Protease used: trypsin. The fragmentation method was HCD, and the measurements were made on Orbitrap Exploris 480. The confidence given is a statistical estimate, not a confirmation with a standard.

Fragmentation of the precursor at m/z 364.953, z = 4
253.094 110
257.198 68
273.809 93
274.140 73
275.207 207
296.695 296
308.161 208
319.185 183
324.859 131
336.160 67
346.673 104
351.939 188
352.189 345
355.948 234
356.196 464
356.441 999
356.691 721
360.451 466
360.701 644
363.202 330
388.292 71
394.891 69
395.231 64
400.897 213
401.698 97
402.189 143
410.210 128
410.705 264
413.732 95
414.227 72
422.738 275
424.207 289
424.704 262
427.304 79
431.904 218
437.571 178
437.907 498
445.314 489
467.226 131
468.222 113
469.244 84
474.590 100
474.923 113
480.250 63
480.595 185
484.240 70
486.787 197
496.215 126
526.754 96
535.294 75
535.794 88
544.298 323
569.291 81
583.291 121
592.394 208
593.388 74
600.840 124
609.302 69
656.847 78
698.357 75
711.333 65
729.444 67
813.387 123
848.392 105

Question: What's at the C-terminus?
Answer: Lysine [K].

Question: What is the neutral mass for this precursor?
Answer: With 1.00728 as the proton mass, (m/z − 1.00728) × 4 = 1455.783 Da.

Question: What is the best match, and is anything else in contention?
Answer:
1. QQLDKDHFGIKK, probability 99%

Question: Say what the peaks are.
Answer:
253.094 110 internal DH
257.198 68 y2-H2O
273.809 93 ?
274.140 73 ?
275.207 207 y2
296.695 296 y5++
308.161 208 ?
319.185 183 ?
324.859 131 y8+++
336.160 67 ?
346.673 104 ?
351.939 188 ?
352.189 345 ?
355.948 234 ?
356.196 464 ?
356.441 999 ?
356.691 721 ?
360.451 466 parent-H2O++++
360.701 644 parent-NH3++++
363.202 330 y9+++
388.292 71 y3
394.891 69 ?
395.231 64 ?
400.897 213 y10+++
401.698 97 ?
402.189 143 ?
410.210 128 ?
410.705 264 ?
413.732 95 y7-H2O++
414.227 72 y7-NH3++
422.738 275 y7++
424.207 289 b7-H2O++
424.704 262 b7-NH3++
427.304 79 y4-H2O
431.904 218 ?
437.571 178 b11+++
437.907 498 ?
445.314 489 y4
467.226 131 b4-H2O
468.222 113 ?
469.244 84 ?
474.590 100 ?
474.923 113 ?
480.250 63 ?
480.595 185 ?
484.240 70 ?
486.787 197 y8++
496.215 126 internal DKDH
526.754 96 ?
535.294 75 y9-H2O++
535.794 88 y9-H2O++ isotope
544.298 323 y9++
569.291 81 ?
583.291 121 b10-NH3++
592.394 208 ?
593.388 74 ?
600.840 124 y10++
609.302 69 ?
656.847 78 ?
698.357 75 ?
711.333 65 b6-NH3
729.444 67 y6
813.387 123 ?
848.392 105 b7-NH3

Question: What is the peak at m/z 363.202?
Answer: That's y9+++ at m/z 363.202, in other words the last 9 residues (DKDHFGIKK), charge 3+.

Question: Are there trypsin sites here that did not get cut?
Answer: 2; cleavage was missed after K5 and K11.

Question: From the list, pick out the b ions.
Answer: b11.

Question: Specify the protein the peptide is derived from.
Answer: Lon protease 2 (lon2, P36774), residues 341 to 352 (other genes whose proteins hold it: 1).